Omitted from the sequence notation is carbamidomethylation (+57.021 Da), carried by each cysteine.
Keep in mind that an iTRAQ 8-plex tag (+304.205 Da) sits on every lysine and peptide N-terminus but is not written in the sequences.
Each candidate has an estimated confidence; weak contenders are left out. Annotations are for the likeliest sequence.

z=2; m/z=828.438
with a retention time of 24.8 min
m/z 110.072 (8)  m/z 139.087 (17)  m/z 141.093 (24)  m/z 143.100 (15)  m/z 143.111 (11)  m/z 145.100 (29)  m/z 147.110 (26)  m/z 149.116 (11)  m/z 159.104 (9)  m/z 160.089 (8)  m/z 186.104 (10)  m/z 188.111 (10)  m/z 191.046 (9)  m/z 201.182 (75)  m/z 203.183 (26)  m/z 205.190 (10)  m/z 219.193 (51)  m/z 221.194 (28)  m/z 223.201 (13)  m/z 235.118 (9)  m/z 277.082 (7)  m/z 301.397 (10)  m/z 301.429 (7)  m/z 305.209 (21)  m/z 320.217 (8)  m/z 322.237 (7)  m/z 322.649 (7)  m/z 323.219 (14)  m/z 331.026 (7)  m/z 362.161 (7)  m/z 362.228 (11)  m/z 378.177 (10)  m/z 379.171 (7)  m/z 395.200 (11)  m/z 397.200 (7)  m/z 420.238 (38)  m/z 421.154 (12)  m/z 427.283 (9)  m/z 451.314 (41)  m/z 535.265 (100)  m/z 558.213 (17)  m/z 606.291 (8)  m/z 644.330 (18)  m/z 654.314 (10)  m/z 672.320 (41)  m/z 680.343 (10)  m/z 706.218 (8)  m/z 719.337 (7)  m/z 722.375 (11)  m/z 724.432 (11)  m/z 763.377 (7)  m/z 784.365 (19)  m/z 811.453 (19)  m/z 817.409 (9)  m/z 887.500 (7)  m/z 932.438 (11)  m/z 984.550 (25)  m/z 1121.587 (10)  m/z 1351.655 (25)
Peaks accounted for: 451.314 y1 +K, 724.432 y3 +CI, 887.500 y4 +Y, 984.550 y5 +P, 1121.587 y6 +H, 420.238 b1 +D, 535.265 b2 +D, 672.320 b3 +H, 932.438 b5 +PY, 654.314 b3-18, 644.330 a3, 421.154 int(PYC), 558.213 int(HPYC), 110.072 imm. H, 305.209 intact tag
Suggested sequence: DDHPYCIK, high, 99%
Theoretical neutral mass: 1654.8599 Da | Share of listed intensity explained: 37% | Bond coverage: 6 of 7 | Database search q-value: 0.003 | Organism: Penaeus vannamei | Precursor neutral mass: 1654.861 Da | Residues the ladder does not order: C6-I7

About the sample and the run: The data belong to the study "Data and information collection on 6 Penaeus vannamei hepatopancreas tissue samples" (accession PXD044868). The sample originates from Penaeus vannamei. Hepatopancreas protein extraction, iTRAQ labelling of pooled subgroups (3 per group), LC-MS/MS on a Q Exactive HF. Sample details: material: hepatopancreas; treatment: white spot syndrome virus infection; time: 12 h post infection. Cleaved with trypsin. Note that the instrument was Q Exactive HF.